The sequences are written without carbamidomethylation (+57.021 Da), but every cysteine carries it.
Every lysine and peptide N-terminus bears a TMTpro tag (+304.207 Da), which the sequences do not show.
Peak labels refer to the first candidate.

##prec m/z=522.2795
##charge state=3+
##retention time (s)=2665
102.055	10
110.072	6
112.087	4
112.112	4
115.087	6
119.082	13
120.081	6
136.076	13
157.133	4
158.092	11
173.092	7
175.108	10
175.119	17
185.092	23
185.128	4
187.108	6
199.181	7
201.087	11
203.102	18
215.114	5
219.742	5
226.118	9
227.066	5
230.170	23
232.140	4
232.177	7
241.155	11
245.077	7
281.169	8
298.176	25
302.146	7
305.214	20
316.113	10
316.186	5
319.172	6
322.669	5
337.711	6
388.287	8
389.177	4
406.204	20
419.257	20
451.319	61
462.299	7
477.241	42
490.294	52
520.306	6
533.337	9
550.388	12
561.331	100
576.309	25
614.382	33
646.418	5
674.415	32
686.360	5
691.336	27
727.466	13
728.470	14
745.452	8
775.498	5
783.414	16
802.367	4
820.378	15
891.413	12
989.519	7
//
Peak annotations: 102.055 (imm(E)); 112.087 (imm(R-NH3)); 157.133 (internal AL-CO); 158.092 (y1-NH3); 173.092 (internal AE-CO); 175.119 (y1); 185.128 (internal AL); 201.087 (internal AE); 215.114 (y2-NH3); 227.066 (internal ED-H2O); 232.140 (y2); 245.077 (internal ED); 302.146 (y3-NH3); 305.214 (intact tag); 316.113 (internal AED); 319.172 (y3); 389.177 (y4-NH3); 406.204 (y4); 419.257 (b1); 462.299 (a2); 477.241 (y5); 490.294 (b2); 533.337 (a3); 561.331 (b3); 576.309 (y6); 646.418 (a4); 674.415 (b4); 691.336 (y7); 745.452 (b5); 802.367 (y8-H2O); 820.378 (y8); 891.413 (y9); 989.519 (b7)
Best hit: NAALAEDVASSGR
P(correct): 0.99
Mods: only the fixed ones
Precursor mass error: -0.7 ppm
Intensity explained: 57%
Bonds covered: 12 of 12
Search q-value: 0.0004
Residues whose order the peaks leave open: none

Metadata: The origin of the sample is Arabidopsis thaliana. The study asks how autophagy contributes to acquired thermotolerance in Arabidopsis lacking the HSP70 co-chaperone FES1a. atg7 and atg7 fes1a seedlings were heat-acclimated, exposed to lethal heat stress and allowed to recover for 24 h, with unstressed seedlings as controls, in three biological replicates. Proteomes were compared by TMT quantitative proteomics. Sample details: material: seedlings; medium: MS solid medium. Enzymatic digestion was performed using trypsin. Fragmentation was carried out by HCD, with Q Exactive HF as the instrument.